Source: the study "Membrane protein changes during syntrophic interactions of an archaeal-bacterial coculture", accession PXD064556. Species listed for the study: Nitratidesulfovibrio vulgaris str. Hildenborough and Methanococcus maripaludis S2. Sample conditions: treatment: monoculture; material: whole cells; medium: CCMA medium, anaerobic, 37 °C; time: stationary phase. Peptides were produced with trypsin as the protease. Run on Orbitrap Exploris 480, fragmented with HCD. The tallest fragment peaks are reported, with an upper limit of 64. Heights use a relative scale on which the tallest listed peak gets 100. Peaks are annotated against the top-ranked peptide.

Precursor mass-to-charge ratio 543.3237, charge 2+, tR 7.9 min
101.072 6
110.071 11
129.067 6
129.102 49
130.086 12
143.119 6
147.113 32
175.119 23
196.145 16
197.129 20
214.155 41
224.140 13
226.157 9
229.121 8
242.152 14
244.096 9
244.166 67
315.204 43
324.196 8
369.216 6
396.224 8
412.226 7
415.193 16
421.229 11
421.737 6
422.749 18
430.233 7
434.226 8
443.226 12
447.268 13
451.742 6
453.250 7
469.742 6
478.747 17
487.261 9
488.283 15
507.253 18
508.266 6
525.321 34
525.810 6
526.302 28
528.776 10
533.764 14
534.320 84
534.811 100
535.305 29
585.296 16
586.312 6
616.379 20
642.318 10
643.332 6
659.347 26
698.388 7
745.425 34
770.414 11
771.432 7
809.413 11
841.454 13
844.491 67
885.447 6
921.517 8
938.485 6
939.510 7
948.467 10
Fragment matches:
- parent-NH3^2+, 534.811
- parent-H2O^2+, 534.320
- y7, 844.491
- y1-H2O, 129.102
- a2, 214.155
- y6, 745.425
- y1, 147.113
- y5, 616.379
- y7^2+, 422.749
- y4, 488.283
- b2, 242.152
- b2-H2O, 224.140
- y1-NH3, 130.086
- b7-NH3, 809.413
- int(VE), 229.121
- b3-NH3, 324.196
- b8-H2O, 921.517
- a1, 101.072
Match: QIVEKNNIK
Match probability: 99%
Modifications: none; Formula: C47H84N14O15; Monoisotopic mass: 1084.6241 Da; Mass error: +8.1 ppm; Matched intensity: 46%; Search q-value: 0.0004; Observed mass: 1084.633 Da; Stretches of unproven order: Q1-I2, N6-I8